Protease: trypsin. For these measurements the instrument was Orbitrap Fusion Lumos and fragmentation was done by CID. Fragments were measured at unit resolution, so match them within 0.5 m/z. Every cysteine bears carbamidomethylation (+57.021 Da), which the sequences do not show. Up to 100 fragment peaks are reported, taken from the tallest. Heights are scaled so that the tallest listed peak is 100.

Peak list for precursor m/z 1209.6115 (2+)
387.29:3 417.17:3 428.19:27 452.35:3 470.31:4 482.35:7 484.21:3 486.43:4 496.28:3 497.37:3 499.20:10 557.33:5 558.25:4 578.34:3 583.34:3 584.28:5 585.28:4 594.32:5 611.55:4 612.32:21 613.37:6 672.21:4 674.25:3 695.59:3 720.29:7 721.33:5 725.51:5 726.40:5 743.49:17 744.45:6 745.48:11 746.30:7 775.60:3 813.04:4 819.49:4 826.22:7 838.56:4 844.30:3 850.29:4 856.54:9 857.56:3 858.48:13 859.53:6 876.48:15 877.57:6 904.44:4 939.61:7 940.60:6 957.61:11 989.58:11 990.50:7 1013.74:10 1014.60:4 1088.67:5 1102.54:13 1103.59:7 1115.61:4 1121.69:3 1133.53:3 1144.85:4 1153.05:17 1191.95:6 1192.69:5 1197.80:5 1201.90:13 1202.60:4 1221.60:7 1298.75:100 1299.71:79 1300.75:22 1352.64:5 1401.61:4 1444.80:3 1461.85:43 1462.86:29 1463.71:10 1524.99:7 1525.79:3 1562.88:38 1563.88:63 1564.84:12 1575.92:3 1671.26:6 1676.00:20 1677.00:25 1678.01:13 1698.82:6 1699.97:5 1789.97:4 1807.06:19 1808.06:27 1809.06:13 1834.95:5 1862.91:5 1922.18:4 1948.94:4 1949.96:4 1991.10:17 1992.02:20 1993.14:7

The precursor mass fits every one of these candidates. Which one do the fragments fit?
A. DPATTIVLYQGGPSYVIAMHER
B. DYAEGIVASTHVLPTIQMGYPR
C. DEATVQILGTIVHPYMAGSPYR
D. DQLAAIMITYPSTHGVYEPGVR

D, namely DQLAAIMITYPSTHGVYEPGVR. The matched b and y ions number 6 for A, 3 for B, 4 for C and 22 for D.

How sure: firm
Labelled peaks:
428.19 → b4 or y4
482.35 → b5-NH3
499.20 → b5
557.33 → y5
594.32 → b6-H2O
612.32 → b6
613.37 → b6 isotope
720.29 → y6
725.51 → b7-H2O
743.49 → b7
744.45 → b7 isotope
819.49 → y7
856.54 → b8
857.56 → b8 isotope
858.48 → y8-H2O
876.48 → y8
877.57 → y8 isotope
939.61 → b9-H2O
957.61 → b9
1013.74 → y9
1014.60 → y9 isotope
1102.54 → b10-H2O
1298.75 → y12
1299.71 → y12 isotope
1444.80 → y13-NH3
1461.85 → y13
1462.86 → y13 isotope
1524.99 → b14-H2O
1562.88 → y14
1676.00 → y15
1677.00 → y15 isotope
1698.82 → b16
1699.97 → b16 isotope
1789.97 → y16-NH3
1807.06 → y16
1991.10 → y18 or b18